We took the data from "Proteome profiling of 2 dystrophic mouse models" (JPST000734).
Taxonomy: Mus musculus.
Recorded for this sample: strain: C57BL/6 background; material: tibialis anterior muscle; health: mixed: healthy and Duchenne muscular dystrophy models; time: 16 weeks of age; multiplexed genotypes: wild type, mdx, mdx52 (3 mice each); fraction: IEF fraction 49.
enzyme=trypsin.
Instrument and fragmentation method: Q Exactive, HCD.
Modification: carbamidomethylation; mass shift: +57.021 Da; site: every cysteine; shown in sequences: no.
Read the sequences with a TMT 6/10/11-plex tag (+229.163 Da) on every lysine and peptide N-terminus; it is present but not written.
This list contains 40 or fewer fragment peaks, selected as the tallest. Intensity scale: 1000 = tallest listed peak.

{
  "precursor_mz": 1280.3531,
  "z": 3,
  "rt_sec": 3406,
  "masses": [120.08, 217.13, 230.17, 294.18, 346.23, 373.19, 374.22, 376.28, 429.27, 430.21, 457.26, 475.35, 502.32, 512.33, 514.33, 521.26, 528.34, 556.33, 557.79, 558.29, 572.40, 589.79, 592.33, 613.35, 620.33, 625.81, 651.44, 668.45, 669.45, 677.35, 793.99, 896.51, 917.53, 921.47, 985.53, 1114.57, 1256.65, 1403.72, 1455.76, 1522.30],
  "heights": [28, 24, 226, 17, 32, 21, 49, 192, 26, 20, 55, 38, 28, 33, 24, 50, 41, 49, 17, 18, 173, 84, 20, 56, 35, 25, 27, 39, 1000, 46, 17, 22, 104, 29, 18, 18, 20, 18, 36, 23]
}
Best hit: GSM[Oxidation]VGPFQEAAFALPVSGM[Oxidation]DKPVFTDPPVK (0.90)
PTMs: oxidation on M3 and oxidation on M19 | Calculated monoisotopic mass: 3838.0294 Da | Matched intensity: 80% | Bond coverage: 9 of 29 | From protein: Peptidyl-prolyl cis-trans isomerase NIMA-interacting 4 (Pin4, Q9CWW6) | Location: 88-117 | Taxon: Mus musculus | Measured neutral mass: 3838.037 Da | Order not shown by the fragments: G1-S2, P6-F7, Q8-D26
Fragment ions: 120.08 immonium F; 230.17 whole tag; 294.18 internal PPV; 346.23 a2; 373.19 internal PFQ; 374.22 b2; 376.28 y1; 430.21 internal GPFQ; 457.26 b3-CH4SO; 475.35 y2; 521.26 b3; 556.33 b4-CH4SO; 572.40 y3; 592.33 a4; 613.35 b5-CH4SO; 620.33 b4; 651.44 y4-H2O; 669.45 y4; 677.35 b5; 921.47 b7; 985.53 b8-CH4SO; 1114.57 b9-CH4SO; 1256.65 b11-CH4SO; 1403.72 b12-CH4SO